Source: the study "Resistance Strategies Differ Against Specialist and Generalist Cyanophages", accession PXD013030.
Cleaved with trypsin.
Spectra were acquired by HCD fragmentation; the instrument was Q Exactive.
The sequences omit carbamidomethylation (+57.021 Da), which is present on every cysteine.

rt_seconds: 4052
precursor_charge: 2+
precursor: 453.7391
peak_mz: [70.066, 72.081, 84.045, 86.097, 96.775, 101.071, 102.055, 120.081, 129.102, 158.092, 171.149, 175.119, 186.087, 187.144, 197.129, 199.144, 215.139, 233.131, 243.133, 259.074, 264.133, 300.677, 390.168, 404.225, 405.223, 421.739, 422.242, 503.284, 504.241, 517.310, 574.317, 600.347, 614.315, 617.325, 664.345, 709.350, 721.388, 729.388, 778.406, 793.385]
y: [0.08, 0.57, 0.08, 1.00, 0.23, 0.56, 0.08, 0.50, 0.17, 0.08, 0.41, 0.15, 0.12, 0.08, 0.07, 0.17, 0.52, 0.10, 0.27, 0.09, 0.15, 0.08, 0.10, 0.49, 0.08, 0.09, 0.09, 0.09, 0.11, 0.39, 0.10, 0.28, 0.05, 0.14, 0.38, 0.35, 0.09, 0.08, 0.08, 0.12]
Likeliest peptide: LEM(ox)LGTAR, high
PTMs: oxidation on M3
Calculated mass: 905.4641 Da
Error: -0.4 ppm
Explained intensity: 48%
Measured neutral mass: 905.464 Da
Order not fixed by the main ion series: G5-A7
What each peak is: 175.119 (y1), 404.225 (y4), 517.310 (y5), 664.345 (y6), 793.385 (y7), 243.133 (b2), 390.168 (b3), 158.092 (y1-NH3), 600.347 (y6-CH4SO), 729.388 (y7-CH4SO), 215.139 (a2), 421.739 (p-CH4SO++), 84.045 (imm(E-H2O)), 86.097 (imm(L/I)), 102.055 (imm(E)), 422.242 (p-CH4SO++ 13C)